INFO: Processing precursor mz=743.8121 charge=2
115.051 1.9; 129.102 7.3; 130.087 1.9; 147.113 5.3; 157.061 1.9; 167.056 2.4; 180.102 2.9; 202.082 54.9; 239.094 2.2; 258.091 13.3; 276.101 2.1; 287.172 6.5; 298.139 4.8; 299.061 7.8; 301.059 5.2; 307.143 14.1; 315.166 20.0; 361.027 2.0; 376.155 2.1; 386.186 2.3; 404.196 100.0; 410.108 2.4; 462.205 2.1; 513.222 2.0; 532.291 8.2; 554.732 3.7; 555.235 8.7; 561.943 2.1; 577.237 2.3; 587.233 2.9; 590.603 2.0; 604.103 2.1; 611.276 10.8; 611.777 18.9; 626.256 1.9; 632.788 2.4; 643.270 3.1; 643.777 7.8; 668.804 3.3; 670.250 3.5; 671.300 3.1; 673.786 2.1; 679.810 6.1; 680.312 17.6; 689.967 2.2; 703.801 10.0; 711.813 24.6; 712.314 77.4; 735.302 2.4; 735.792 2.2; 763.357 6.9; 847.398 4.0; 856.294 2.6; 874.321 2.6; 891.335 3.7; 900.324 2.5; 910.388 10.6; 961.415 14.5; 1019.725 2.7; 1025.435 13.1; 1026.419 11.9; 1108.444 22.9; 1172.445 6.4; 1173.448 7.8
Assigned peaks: y1 +K at 147.113, y2 +C[+57.0215] at 307.143, y3 +P at 404.196, y4 +K at 532.291, y6 +C[+57.0215]A at 763.357, y7 +M[+15.9949] at 910.388, y8 +D at 1025.435, y8 2+ at 513.222, y9 +M[+15.9949] at 1172.445, y10 2+ +I at 643.270, b2 +SN at 202.082, b3 +I at 315.166, b4 +M[+15.9949] at 462.205, b5 +D at 577.237, y1-H2O at 129.102, y1-NH3 at 130.087, y3-H2O at 386.186, y10-CH4SO 2+ at 611.276, b3-NH3 at 298.139, b8-CH4SO at 891.335, a3 at 287.172, precursor-CH4SO 2+ at 711.813, precursor-NH3 2+ at 735.302, internal-PC[+57.0215] at 258.091, internal-IM[+15.9949]D at 376.155, internal-M[+15.9949]DM[+15.9949] at 410.108, y9 M+1 at 1173.448
First choice: SNIM[+15.9949]DM[+15.9949]C[+57.0215]AKPC[+57.0215]K (99%)
Modified residues: oxidation on M4, oxidation on M6, carbamidomethylation on C7 and carbamidomethylation on C11; Formula: C57H99N17O21S4; Theoretical neutral mass: 1485.6084 Da; Explained intensity: 55%; Precursor neutral mass: 1485.610 Da

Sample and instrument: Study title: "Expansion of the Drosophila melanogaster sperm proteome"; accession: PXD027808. The sample comes from Drosophila melanogaster. Sample details: strain: w1118; material: sperm from seminal vesicles; time: 7 days old; medium: cornmeal medium. Enzymatic digestion was performed using trypsin. Acquisition instrument: Q Exactive.